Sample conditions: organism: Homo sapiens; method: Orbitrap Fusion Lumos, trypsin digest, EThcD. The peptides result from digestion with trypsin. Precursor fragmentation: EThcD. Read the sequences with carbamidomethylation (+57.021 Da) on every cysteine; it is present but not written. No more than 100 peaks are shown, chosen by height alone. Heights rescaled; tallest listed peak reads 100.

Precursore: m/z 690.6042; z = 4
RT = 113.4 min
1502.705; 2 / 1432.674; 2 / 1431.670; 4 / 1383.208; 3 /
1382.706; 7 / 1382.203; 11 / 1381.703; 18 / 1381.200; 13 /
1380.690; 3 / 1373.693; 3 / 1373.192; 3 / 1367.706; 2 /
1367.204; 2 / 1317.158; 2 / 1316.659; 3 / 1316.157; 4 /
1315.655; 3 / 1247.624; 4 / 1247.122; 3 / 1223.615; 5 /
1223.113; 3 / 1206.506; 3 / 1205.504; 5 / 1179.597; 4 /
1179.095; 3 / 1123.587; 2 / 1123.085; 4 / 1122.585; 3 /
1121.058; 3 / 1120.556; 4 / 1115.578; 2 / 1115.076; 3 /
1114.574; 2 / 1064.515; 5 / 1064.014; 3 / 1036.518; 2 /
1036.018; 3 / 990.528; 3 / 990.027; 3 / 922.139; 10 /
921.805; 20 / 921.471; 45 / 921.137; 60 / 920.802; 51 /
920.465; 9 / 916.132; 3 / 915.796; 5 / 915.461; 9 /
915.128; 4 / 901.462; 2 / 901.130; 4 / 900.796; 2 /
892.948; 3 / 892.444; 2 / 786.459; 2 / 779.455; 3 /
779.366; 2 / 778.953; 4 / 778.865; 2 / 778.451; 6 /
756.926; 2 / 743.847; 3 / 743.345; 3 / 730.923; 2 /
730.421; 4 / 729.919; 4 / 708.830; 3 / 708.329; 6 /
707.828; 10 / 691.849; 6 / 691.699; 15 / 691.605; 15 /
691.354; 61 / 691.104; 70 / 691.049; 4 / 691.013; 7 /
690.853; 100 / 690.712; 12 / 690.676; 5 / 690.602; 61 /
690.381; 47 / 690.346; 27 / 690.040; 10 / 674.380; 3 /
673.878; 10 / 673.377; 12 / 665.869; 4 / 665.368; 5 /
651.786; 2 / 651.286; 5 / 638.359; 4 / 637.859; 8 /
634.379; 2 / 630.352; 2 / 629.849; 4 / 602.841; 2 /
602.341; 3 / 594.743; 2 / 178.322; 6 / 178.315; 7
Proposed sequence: VAESEAGHDYELIAAPLDVELVPGHK (prob. 99%)
PTMs: none; Molecular formula: C123H191N31O41; Theoretical neutral mass: 2758.3814 Da; Precursor error: +2.3 ppm; Bonds covered: 13 of 25; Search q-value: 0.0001
Fragment annotation:
602.341	y11++
637.859	y12++
673.377	y13++
729.919	y14++
786.459	y15++
990.027	y18++
1122.585	y21++
634.379	z6
629.849	z12++
665.368	z13++
778.451	z15++
1114.574	z21++
1179.095	z22++
594.743	b11++
651.286	b12++
707.828	b13++
743.345	b14++
778.865	b15++
1205.504	c11
1431.670	c13
1502.705	c14
892.444	c17++
1064.014	c20++
1120.556	c21++
1247.122	c24++
1315.655	c25++
690.602	p++++
920.465	p+++
602.841	y11++ iso1
630.352	z12++ iso1
638.359	y12++ iso1
651.786	b12++ iso1
665.869	z13++ iso1
673.878	y13++ iso1
674.380	y13++ iso2
690.853	p++++ iso1
691.104	p++++ iso2
691.354	p++++ iso3
708.329	b13++ iso1
708.830	b13++ iso2
730.421	y14++ iso1
730.923	y14++ iso2
743.847	b14++ iso1
778.953	z15++ iso1
779.366	b15++ iso1
779.455	z15++ iso2
892.948	c17++ iso1
990.528	y18++ iso1
1064.515	c20++ iso1
1115.076	z21++ iso1
1115.578	z21++ iso2
1121.058	c21++ iso1
1123.085	y21++ iso1
1123.587	y21++ iso2
1179.597	z22++ iso1
1206.506	c11 iso1
1247.624	c24++ iso1
1316.157	c25++ iso1
1316.659	c25++ iso2
1317.158	c25++ iso3
1432.674	c13 iso1